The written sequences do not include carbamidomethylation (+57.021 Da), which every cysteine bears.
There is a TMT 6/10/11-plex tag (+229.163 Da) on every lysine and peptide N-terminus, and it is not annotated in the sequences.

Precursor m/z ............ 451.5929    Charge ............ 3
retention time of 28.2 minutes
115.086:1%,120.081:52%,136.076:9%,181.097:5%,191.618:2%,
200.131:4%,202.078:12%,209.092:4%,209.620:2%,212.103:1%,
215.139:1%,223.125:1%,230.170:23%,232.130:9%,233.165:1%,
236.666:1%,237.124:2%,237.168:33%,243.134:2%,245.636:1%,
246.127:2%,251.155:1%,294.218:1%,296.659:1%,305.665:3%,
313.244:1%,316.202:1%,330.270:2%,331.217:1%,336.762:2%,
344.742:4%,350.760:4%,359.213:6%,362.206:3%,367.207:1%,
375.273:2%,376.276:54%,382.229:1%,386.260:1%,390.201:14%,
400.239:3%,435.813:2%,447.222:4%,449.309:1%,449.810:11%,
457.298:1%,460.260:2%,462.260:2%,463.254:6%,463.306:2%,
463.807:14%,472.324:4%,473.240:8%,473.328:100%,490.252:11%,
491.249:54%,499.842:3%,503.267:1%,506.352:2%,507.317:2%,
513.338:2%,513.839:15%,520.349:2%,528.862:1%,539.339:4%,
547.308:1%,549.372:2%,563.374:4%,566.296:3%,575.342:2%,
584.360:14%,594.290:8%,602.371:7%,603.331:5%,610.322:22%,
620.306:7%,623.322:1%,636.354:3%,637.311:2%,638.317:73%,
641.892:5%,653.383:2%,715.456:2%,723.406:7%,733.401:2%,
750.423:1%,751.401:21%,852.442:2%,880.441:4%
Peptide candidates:
1. CTFIEPK (confidence 0.99)
PTMs: only the fixed ones
Precursor mass error: -0.5 ppm
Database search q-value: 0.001
Residues the ladder does not order: none
Ion assignments:
imm(F): 120.081
internal IE-CO: 215.139
intact tag: 230.170
y2 2+: 237.168
internal IE: 243.134
a1: 362.206
y1: 376.276
b1: 390.201
a2: 463.254
b2-H2O: 473.240
y2: 473.328
b2: 491.249
y3-H2O: 584.360
y3: 602.371
a3: 610.322
b3-H2O: 620.306
b3: 638.317
y4: 715.456
a4: 723.406
b4: 751.401
b5: 880.441

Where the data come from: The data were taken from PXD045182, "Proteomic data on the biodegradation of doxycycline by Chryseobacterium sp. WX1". Species: Chryseobacterium sp. P567. Enzyme used for proteolysis: trypsin. These are HCD spectra acquired on Orbitrap Exploris 480.